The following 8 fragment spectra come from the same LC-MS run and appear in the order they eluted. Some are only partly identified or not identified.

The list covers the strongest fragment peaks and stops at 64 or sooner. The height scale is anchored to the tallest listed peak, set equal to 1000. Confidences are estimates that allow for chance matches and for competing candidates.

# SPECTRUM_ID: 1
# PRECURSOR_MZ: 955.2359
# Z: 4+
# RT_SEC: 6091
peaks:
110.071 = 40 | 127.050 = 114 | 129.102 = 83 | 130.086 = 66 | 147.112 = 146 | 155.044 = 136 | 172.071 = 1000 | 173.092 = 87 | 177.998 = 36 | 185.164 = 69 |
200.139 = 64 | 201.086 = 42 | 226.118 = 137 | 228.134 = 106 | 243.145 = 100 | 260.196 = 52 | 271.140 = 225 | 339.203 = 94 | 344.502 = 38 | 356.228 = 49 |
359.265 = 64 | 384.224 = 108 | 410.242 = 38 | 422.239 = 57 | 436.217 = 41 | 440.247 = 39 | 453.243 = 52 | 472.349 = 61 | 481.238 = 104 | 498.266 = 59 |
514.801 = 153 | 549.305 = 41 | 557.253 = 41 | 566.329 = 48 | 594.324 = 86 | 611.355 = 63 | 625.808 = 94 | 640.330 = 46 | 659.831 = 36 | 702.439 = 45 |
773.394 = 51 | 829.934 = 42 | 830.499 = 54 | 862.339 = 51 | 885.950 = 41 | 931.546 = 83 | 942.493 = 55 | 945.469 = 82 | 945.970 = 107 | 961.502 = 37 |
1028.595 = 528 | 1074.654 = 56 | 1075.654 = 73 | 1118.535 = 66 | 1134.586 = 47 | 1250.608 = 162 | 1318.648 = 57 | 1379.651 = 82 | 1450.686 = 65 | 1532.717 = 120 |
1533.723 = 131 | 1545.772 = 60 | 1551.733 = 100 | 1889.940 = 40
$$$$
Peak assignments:
110.071  Imm-H
129.102  y1-H2O
130.086  y1-NH3
147.112  y1
155.044  b2-NH3
172.071  b2
173.092  internal TA
200.139  internal IN-CO
201.086  internal AE
226.118  internal PAG
228.134  internal IN
243.145  a3
260.196  y2
271.140  b3
339.203  internal QLP
356.228  a4
359.265  y3
384.224  b4
410.242  internal QLPA
440.247  internal PAGIT
472.349  y4
481.238  b5-NH3
498.266  b5
514.801  y9^2+
557.253  internal PTQTE
594.324  b6-NH3
611.355  b6
625.808  y10^2+
702.439  y6
830.499  y7
931.546  y8
945.469  y17^2+
945.970  y17^2+ isotope
1028.595  y9
1250.608  y10
1379.651  y11
1450.686  y12
1533.723  y13-H2O
1551.733  y13
1889.940  y17
Best hit: GNVINLSLGFSHPVDHQLPAGITAEC[+119.0041]PTQTEIVLK (prob. 90%)
Calculated monoisotopic mass: 3816.9179 Da
Precursor mass error: -0.9 ppm
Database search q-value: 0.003

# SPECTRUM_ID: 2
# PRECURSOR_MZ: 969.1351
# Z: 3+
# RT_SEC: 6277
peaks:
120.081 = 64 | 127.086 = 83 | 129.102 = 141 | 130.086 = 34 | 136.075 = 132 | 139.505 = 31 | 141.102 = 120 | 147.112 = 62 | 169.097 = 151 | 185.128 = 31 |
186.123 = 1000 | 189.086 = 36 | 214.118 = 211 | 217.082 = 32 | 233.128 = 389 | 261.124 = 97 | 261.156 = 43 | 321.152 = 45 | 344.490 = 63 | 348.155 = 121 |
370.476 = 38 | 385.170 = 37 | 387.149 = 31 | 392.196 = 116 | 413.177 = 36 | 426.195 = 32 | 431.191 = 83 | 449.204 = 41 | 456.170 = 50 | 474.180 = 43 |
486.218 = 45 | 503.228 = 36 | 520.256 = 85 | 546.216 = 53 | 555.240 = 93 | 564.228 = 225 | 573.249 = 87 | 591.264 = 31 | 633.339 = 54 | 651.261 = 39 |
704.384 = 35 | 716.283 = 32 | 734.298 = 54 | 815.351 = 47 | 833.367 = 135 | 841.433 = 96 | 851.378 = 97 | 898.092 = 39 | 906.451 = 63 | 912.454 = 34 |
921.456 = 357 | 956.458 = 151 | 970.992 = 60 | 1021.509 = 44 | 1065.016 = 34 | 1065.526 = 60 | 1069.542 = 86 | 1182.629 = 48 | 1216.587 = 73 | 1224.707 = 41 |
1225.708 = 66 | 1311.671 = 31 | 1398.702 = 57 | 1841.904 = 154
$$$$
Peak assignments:
129.102  y1-H2O
130.086  y1-NH3
136.075  Imm-Y
147.112  y1
185.128  internal AL
186.123  a2
189.086  internal ST
214.118  b2
217.082  internal TD
233.128  internal PY-CO
261.124  internal PY
261.156  y2
348.155  internal PYS
392.196  y3
449.204  internal PYST
503.228  y4-NH3
520.256  y4
564.228  internal PYSTD
633.339  y5
651.261  internal PYSTDS
704.384  y6
841.433  y7
898.092  y25^3+
912.454  y17-H2O^2+
921.456  y17^2+
956.458  y8
970.992  y18^2+
1021.509  y19^2+
1065.016  y20^2+
1065.526  y20^2+ isotope
1069.542  y9
1182.629  y10
1216.587  y23^2+
1841.904  y17
Best hit: NVPYSTDSTVP[+15.9949]SASASE[+14.0157]LIDHALQMNK (prob. 40%)

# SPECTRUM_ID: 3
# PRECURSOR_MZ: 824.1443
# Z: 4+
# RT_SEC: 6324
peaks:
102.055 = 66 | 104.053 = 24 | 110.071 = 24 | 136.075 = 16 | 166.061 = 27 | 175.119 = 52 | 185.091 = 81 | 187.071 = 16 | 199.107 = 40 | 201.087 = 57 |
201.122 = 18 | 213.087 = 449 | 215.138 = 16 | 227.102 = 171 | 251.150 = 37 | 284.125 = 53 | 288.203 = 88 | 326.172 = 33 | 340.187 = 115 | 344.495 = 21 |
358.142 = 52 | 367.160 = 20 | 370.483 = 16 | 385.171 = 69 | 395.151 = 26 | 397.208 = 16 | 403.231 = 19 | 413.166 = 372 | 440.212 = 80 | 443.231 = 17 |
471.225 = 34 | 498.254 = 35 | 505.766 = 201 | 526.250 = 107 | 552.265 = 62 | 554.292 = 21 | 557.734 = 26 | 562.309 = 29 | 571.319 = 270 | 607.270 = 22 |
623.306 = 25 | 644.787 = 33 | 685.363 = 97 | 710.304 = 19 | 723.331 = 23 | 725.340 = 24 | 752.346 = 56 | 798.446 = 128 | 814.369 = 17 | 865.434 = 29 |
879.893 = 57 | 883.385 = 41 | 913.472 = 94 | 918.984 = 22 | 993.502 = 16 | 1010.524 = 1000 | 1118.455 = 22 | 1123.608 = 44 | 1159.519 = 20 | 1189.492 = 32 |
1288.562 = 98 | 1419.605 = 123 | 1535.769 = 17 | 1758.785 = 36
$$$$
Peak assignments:
102.055  Imm-E
104.053  Imm-M
110.071  Imm-H
175.119  y1
185.091  internal PD-CO
187.071  internal DA
199.107  internal PE-CO
201.087  internal AE
201.122  internal TV
213.087  internal PD
227.102  internal PE
251.150  b2
284.125  internal PDA
288.203  y2
326.172  internal LPD
340.187  internal PEL
358.142  internal MPE
397.208  internal LPDA
403.231  y3
413.166  internal PDAE
440.212  internal PDIN
471.225  internal MPEL
505.766  y9^2+
526.250  internal PDAEL
552.265  internal PELPD
554.292  y5-NH3
562.309  y10^2+
571.319  y5
623.306  internal PELPDA
644.787  b10^2+
685.363  y6
710.304  b11^2+
798.446  y7
879.893  b14^2+
913.472  y8
993.502  y9-NH3
1010.524  y9
1118.455  b8
1123.608  y10
1189.492  b9
1288.562  b10
1419.605  b11
1535.769  y14
1758.785  b14
Best hit: IHTSAC[+305.0682]TVAVMPELPDAELPDINPADLR (prob. 80%)

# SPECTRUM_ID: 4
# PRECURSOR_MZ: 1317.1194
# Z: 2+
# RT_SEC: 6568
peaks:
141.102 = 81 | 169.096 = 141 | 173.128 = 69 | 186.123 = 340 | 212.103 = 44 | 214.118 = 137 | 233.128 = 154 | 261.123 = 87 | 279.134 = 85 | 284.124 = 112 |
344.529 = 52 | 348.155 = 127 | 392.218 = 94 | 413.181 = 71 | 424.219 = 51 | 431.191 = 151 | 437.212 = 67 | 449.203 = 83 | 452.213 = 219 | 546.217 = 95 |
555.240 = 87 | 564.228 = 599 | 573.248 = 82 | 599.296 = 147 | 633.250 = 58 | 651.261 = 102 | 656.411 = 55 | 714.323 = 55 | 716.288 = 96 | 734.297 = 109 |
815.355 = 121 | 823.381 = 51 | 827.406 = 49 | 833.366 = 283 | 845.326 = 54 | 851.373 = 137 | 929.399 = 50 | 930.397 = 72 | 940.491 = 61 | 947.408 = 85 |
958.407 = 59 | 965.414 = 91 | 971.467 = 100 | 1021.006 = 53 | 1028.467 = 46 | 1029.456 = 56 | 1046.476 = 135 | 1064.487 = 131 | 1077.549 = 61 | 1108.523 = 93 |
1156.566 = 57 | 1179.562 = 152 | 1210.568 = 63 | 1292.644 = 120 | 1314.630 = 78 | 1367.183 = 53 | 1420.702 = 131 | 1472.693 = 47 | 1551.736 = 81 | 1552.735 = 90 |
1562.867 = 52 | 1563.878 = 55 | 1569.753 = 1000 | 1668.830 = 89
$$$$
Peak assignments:
186.123  a2
214.118  b2
348.155  internal PYS
437.212  internal IDHA
449.203  internal PYST
564.228  internal PYSTD
599.296  y5
651.261  internal PYSTDS
714.323  y6
827.406  y7
940.491  y8
947.408  b9-H2O
965.414  b9
1046.476  b10-H2O
1064.487  b10
1156.566  y10
1210.568  y23^2+
1314.630  y12
1472.693  y14
1551.736  y15-H2O
1552.735  y15-NH3
1569.753  y15
1668.830  y16
Best hit: NVPYSTDSTVPSASASELIDHALQM (prob. 90%)
Calculated monoisotopic mass: 2632.2327 Da
Precursor mass error: -3.2 ppm
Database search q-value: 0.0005

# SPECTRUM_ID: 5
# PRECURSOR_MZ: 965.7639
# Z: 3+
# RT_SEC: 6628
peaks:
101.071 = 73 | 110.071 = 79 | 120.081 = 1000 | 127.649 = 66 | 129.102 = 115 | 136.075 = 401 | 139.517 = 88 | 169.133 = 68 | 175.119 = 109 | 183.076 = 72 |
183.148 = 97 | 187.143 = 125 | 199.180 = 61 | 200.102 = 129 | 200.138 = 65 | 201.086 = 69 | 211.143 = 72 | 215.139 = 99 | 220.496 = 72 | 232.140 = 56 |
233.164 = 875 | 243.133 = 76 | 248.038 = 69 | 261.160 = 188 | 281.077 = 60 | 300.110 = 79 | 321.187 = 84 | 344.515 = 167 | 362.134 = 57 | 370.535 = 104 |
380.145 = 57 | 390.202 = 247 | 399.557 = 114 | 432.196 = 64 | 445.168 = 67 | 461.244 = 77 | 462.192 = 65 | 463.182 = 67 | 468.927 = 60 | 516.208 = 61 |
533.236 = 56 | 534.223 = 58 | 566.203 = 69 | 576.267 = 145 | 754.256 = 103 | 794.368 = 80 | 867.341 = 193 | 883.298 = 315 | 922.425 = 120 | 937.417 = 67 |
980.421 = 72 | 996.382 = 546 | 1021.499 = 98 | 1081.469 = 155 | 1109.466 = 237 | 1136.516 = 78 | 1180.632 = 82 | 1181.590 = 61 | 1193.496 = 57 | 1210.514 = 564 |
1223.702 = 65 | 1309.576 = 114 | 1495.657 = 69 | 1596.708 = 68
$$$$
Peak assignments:
101.071  Imm-Q
120.081  Imm-F
136.075  Imm-Y
175.119  y1
183.076  internal EA-H2O
187.143  internal TI-CO
200.102  internal AQ
201.086  internal EA
215.139  internal TI
232.140  y2
233.164  a2
243.133  internal IE
261.160  b2
362.134  internal DYT-H2O
380.145  internal DYT
390.202  b3
461.244  b4
463.182  internal EADF
576.267  b5
754.256  y4
794.368  b7
883.298  y5
922.425  b8
996.382  y6
1021.499  b9
1109.466  y7
1136.516  b10
1193.496  y8-NH3
1210.514  y8
1309.576  y9
1495.657  y11
1596.708  y12
Best hit: FIEADFAQVDYTDAVTILENC[+305.0682]GR (prob. 90%)
Calculated monoisotopic mass: 2894.2739 Da
Precursor mass error: -1.4 ppm
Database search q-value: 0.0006

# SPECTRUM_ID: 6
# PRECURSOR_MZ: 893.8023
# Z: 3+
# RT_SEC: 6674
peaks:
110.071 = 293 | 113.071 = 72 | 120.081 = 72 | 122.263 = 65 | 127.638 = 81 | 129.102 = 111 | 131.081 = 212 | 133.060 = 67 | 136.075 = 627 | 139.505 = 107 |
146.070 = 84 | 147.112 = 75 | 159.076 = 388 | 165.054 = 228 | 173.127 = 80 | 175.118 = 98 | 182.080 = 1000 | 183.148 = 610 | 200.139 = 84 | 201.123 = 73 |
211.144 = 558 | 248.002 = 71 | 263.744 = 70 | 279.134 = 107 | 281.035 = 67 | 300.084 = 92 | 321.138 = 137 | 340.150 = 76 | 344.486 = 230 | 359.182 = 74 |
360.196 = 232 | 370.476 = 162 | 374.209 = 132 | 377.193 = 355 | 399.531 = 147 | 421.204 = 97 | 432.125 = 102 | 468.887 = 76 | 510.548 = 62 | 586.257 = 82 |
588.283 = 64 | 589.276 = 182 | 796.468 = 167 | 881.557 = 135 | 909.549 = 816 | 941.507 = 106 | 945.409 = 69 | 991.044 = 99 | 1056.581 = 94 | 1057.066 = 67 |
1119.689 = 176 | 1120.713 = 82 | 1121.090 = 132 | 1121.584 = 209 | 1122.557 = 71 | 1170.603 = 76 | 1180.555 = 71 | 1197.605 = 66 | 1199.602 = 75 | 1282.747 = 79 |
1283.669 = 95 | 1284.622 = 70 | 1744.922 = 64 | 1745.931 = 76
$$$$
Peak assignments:
110.071  Imm-H
136.075  Imm-Y
182.080  y1
340.150  y3
374.209  internal PIY
421.204  y4-H2O
796.468  b8
881.557  a9
909.549  b9
941.507  b17^2+
991.044  b18^2+
1056.581  b19^2+
1119.689  b11
1121.090  b20^2+
1121.584  b20^2+ isotope
1170.603  b21^2+
1282.747  b12
Best hit: GGTRPITLIPIYIGYEHVMEVGTY (prob. 90%)
Calculated monoisotopic mass: 2678.3778 Da
Precursor mass error: +2.7 ppm
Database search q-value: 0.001

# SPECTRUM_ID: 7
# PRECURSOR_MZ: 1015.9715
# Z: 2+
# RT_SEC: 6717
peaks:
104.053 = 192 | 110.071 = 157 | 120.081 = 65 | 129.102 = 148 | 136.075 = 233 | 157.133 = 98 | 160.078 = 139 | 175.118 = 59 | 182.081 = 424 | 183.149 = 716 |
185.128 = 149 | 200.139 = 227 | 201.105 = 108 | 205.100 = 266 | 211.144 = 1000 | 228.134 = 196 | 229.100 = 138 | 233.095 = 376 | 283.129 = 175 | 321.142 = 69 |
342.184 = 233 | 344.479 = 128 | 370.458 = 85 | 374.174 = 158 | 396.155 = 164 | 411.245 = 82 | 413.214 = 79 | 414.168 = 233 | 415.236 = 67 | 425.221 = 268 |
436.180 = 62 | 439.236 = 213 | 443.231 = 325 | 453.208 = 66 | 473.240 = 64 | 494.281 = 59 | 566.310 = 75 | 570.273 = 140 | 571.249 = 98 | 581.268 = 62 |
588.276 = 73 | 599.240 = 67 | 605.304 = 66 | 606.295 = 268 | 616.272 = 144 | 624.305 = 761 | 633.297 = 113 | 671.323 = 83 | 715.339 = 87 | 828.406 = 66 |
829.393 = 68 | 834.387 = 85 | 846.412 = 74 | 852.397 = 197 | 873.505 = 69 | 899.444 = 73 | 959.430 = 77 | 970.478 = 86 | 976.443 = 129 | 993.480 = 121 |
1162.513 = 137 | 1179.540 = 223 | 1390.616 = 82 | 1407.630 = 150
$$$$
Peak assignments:
104.053  Imm-M
120.081  Imm-F
136.075  Imm-Y
182.081  y1
183.149  internal PL-CO
200.139  a2
201.105  internal PM-CO
205.100  internal MT-CO
211.144  internal PL
228.134  b2
229.100  internal PM
233.095  internal MT
283.129  y2
342.184  internal MPL
396.155  y3-H2O
413.214  b4
414.168  y3
439.236  internal PMPL
443.231  internal PLMT
453.208  b5-NH3
570.273  internal PMPLM
605.304  a6
606.295  y5-H2O
616.272  b6-NH3
624.305  y5
633.297  b6
671.323  internal PMPLMT
715.339  b7-NH3
828.406  b8-H2O
834.387  y7-H2O
846.412  b8
852.397  y7
976.443  b9-NH3
993.480  b9
1162.513  b11-NH3
1179.540  b11
1390.616  b13-NH3
1407.630  b13
Best hit: NLGQGYVNFGEPMPLMTY (prob. 99%)
Calculated monoisotopic mass: 2029.9278 Da
Precursor mass error: +0.3 ppm
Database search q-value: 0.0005

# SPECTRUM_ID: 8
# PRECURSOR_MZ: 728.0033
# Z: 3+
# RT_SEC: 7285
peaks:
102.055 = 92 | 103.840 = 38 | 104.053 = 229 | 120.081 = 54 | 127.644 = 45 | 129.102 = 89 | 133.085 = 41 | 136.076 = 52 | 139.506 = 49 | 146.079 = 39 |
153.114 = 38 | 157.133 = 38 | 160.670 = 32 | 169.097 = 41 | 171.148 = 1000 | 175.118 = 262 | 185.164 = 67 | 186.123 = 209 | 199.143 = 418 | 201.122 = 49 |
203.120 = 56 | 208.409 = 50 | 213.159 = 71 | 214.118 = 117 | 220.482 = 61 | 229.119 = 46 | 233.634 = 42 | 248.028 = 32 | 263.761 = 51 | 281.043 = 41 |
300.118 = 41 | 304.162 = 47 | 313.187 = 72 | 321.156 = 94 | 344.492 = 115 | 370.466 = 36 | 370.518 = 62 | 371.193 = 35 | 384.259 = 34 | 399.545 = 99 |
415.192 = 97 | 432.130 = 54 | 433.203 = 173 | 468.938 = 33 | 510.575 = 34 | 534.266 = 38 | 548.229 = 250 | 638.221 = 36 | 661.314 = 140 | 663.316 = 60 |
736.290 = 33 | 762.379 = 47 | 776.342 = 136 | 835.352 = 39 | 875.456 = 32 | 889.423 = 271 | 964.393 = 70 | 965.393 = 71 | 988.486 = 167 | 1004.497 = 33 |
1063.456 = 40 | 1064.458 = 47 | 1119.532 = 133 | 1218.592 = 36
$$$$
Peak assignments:
102.055  Imm-E
104.053  Imm-M
171.148  a2
175.118  y1
185.164  internal VL-CO
186.123  internal VN-CO
199.143  b2
201.122  internal VE-CO
213.159  internal VL
214.118  internal VN
229.119  internal VE
304.162  y2
313.187  b3
415.192  y3-H2O
433.203  y3
548.229  y4
661.314  y5
736.290  b7
776.342  y6
835.352  b8
889.423  y7
964.393  b9
965.393  b9 isotope
988.486  y8
1063.456  b10
1064.458  b10 isotope
1119.532  y9
1218.592  y10
Best hit: VVNVGDVVEVMVLDIDEER plus an iron(III) ion in place of three protons (+52.911 Da), site not determined (prob. 90%)

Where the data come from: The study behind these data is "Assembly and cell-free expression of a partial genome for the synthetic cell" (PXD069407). A multicistronic plasmid carrying several genes relevant to a synthetic cell, forming a partial minimal genome, was expressed in the recombinant PURE cell-free system. Recorded for this sample: material: cell-free expression reaction (PURE system); time: 16 h at 37 °C; extract: tryptic digest. For digestion, trypsin was used. Instrument: Q Exactive.